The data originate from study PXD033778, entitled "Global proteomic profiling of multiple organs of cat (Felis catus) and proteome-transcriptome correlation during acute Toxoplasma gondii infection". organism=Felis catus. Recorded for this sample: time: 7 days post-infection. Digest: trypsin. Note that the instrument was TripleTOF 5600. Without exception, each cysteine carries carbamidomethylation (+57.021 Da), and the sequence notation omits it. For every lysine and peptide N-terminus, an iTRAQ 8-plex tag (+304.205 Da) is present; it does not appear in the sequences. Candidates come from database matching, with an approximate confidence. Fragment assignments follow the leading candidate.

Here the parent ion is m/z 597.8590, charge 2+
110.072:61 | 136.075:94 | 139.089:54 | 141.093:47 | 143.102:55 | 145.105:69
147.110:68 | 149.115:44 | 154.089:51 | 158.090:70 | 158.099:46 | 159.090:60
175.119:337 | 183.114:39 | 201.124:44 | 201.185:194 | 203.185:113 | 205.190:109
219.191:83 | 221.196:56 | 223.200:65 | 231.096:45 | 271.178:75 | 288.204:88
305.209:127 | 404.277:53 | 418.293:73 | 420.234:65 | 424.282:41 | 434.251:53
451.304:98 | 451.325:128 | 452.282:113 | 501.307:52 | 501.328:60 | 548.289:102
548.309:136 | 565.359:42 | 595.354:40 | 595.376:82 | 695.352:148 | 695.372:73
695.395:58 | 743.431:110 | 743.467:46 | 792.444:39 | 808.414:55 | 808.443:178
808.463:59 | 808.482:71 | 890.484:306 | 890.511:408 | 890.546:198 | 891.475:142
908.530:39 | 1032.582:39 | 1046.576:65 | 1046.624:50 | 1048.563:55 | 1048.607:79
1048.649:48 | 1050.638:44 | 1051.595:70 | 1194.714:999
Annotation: 158.090 = y1-NH3 | 175.119 = y1 | 271.178 = y2-NH3 | 288.204 = y2 | 305.209 = cleaved tag | 424.282 = a1 | 452.282 = b1 | 565.359 = b2 | 743.431 = y6 | 808.443 = b4 | 890.484 = b5-NH3 | 1194.714 = p
Peptide: FLQDVLR (confidence 70%) or FQDLVLR (confidence 20%)
Precursor neutral mass: 1193.703 Da